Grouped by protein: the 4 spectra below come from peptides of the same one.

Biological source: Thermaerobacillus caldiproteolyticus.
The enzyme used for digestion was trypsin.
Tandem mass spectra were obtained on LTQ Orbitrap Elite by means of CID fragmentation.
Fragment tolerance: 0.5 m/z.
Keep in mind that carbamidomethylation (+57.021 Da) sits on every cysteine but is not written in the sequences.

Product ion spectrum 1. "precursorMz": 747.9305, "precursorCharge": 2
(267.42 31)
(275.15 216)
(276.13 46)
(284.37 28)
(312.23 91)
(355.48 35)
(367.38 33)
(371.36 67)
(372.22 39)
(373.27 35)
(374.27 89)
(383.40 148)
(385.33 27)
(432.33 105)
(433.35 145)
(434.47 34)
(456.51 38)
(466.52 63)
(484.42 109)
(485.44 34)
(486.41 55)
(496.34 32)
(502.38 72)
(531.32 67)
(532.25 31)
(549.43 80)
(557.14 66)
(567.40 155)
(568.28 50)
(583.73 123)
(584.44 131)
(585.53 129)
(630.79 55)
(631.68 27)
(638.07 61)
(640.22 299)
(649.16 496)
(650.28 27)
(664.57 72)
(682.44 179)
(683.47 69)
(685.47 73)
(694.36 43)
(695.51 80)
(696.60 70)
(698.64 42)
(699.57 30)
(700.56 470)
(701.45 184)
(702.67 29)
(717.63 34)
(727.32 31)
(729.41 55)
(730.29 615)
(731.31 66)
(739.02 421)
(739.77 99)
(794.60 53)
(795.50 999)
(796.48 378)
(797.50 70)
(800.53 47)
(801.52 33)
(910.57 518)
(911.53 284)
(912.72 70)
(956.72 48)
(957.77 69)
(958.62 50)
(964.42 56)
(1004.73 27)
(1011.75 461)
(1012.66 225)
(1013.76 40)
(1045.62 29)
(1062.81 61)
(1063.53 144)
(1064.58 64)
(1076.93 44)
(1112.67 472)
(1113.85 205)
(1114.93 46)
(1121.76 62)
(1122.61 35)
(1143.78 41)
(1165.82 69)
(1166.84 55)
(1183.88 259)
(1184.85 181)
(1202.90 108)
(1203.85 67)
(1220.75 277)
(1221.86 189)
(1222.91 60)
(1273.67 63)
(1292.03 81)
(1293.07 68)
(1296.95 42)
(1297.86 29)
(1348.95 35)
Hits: {"VVIATTDPNPLVAGK": "very high, 99%"}
Assigned peaks: 795.50 is y(8), 910.57 is y(9), 649.16 is y(13)^2, 1112.67 is y(11), 700.56 is b(7), 1011.75 is y(10), 739.02 is precursor-H2O^2, 796.48 is y(8) M+1, 1220.75 is b(12), 1183.88 is y(12), 1012.66 is y(10) M+1, 275.15 is y(3), 1113.85 is y(11) M+1, 1221.86 is b(12) M+1, 701.45 is b(7) M+1, 1184.85 is y(12) M+1, 682.44 is b(7)-H2O, 567.40 is b(6)-H2O or y(6)-NH3, 383.40 is b(4), 584.44 is y(6), 484.42 is b(5), 739.77 is precursor-NH3^2, 312.23 is b(3), 374.27 is y(4), 683.47 is b(7)-H2O M+1, 1121.76 is b(11), 1348.95 is b(14), 1122.61 is b(11) M+1, 485.44 is b(5) M+1, 284.37 is a(3)

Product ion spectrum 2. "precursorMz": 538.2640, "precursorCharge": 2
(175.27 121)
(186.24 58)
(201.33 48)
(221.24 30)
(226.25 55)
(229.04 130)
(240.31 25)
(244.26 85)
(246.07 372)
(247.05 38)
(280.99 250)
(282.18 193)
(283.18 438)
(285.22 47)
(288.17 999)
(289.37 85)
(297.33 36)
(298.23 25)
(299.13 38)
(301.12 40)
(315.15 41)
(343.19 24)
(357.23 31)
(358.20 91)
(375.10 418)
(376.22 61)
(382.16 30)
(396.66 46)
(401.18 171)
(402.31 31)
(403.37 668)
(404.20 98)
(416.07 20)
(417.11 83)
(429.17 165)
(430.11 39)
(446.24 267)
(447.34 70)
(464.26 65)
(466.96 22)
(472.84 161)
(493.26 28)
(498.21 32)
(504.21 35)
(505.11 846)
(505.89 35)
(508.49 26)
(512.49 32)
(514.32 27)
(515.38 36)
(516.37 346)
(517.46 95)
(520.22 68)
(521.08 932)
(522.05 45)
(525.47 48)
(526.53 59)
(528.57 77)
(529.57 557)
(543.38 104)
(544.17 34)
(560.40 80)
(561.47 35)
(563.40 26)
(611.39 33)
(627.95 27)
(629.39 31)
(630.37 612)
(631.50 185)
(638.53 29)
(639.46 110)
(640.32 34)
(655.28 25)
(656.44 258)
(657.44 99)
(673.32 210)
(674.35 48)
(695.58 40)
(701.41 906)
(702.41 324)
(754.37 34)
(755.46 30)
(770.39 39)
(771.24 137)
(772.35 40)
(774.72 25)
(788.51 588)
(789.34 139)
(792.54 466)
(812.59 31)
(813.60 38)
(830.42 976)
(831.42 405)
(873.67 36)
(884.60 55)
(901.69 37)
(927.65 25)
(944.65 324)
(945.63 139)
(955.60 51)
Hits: {"MNEANIDIR": "very high, 99%"}
Assigned peaks: 288.17 is y(2), 830.42 is y(7), 701.41 is y(6), 403.37 is y(3), 630.37 is y(5), 529.57 is precursor-H2O^2, 375.10 is b(3), 831.42 is y(7) M+1, 246.07 is b(2), 516.37 is y(4), 944.65 is y(8), 702.41 is y(6) M+1, 446.24 is b(4), 673.32 is b(6), 631.50 is y(5) M+1, 429.17 is b(4)-NH3, 472.84 is y(8)^2, 945.63 is y(8) M+1, 771.24 is b(7)-NH3, 229.04 is b(2)-NH3, 175.27 is y(1), 404.20 is y(3) M+1, 517.46 is y(4) M+1, 358.20 is b(3)-NH3, 447.34 is b(4) M+1, 376.22 is b(3) M+1, 674.35 is b(6) M+1, 772.35 is b(7)-NH3 M+1, 770.39 is b(7)-H2O, 430.11 is b(4)-NH3 M+1, 357.23 is b(3)-H2O, 655.28 is b(6)-H2O

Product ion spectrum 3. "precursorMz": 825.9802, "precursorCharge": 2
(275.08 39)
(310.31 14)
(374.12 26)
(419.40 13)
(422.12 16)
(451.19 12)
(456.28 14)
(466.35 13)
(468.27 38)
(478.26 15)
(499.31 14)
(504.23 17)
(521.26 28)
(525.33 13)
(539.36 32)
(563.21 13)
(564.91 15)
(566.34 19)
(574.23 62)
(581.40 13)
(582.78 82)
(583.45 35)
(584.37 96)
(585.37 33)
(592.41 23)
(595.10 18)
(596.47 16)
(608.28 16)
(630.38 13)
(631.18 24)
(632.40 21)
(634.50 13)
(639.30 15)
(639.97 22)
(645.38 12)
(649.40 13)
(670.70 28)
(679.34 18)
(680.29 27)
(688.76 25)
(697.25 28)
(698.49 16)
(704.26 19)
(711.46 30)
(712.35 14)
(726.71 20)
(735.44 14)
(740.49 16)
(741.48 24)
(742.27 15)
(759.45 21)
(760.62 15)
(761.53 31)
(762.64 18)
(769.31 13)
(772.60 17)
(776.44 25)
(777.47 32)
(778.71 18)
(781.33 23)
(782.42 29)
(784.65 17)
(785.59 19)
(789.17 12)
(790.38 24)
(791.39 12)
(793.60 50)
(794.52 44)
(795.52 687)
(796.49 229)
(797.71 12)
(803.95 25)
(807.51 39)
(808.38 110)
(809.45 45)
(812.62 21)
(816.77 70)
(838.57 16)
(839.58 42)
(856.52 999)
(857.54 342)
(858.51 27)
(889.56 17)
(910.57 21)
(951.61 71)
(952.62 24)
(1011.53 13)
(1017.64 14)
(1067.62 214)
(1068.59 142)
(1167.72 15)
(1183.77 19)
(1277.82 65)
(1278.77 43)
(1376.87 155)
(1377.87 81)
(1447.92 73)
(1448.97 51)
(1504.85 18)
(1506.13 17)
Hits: {"RVVIATTDPNPLVAGK": "very high, 99%"}
Assigned peaks: 856.52 is b(8), 795.52 is y(8), 857.54 is b(8) M+1, 796.49 is y(8) M+1, 1067.62 is b(10), 1376.87 is b(13), 1068.59 is b(10) M+1, 584.37 is y(6), 582.78 is b(11)^2, 1377.87 is b(13) M+1, 1447.92 is b(14), 1277.82 is b(12), 1448.97 is b(14) M+1, 839.58 is b(8)-NH3, 275.08 is y(3), 468.27 is b(4), 585.37 is y(6) M+1, 539.36 is b(5), 777.47 is y(8)-H2O, 521.26 is b(5)-H2O, 374.12 is y(4), 741.48 is b(7), 592.41 is y(12)^2, 910.57 is y(9)

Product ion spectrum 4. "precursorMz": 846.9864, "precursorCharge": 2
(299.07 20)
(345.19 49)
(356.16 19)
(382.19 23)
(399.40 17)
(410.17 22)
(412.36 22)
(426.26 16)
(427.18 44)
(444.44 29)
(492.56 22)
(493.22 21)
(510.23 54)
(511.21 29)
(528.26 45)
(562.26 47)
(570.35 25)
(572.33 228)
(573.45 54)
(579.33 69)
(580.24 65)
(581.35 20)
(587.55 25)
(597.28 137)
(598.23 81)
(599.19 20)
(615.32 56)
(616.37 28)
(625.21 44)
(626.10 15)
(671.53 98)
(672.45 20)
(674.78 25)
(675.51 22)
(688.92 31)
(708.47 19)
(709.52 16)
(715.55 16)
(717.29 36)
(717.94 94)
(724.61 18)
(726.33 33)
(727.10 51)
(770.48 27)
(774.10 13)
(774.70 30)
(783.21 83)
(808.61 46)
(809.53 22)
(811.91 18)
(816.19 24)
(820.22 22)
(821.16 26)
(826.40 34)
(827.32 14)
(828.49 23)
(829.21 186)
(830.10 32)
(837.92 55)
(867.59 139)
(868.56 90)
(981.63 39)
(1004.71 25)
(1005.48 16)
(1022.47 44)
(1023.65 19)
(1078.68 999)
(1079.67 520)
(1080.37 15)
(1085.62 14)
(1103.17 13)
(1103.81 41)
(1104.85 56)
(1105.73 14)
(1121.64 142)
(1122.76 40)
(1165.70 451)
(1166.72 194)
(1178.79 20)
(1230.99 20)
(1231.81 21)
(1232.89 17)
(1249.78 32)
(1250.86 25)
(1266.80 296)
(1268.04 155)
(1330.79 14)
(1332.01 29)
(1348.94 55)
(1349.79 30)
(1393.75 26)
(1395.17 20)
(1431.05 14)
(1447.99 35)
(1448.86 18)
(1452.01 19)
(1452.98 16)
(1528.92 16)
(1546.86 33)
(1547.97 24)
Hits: {"AGIGQTSPNPVVGAVVVK": "very high, 99%"}
Assigned peaks: 1078.68 is y(11), 1079.67 is y(11) M+1, 1165.70 is y(12), 1266.80 is y(13), 572.33 is y(6), 1166.72 is y(12) M+1, 1121.64 is b(12), 867.59 is y(9), 597.28 is b(7)-H2O, 671.53 is y(7), 868.56 is y(9) M+1, 783.21 is y(16)^2, 615.32 is b(7), 510.23 is b(6)-H2O, 573.45 is y(6) M+1, 345.19 is y(3), 528.26 is b(6), 427.18 is b(5), 1022.47 is b(11), 1122.76 is b(12) M+1, 981.63 is y(10), 826.40 is b(9), 1546.86 is b(17), 444.44 is y(4), 616.37 is b(7) M+1, 770.48 is y(8), 410.17 is b(5)-NH3, 1231.81 is b(14)-H2O, 299.07 is b(4), 672.45 is y(7) M+1, 1023.65 is b(11) M+1, 1232.89 is b(14)-H2O M+1, 1528.92 is b(17)-H2O, 827.32 is b(9) M+1

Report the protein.
Riboflavin biosynthesis protein RibD (HNR31_000058, A0A7W0BWE1).

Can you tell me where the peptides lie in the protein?
AGIGQTSPNPVVGAVVVK (17-34), RVVIATTDPNPLVAGK (96-111), VVIATTDPNPLVAGK (97-111), MNEANIDIR (267-275).

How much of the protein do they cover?
12% of the sequence (43 out of 366 residues).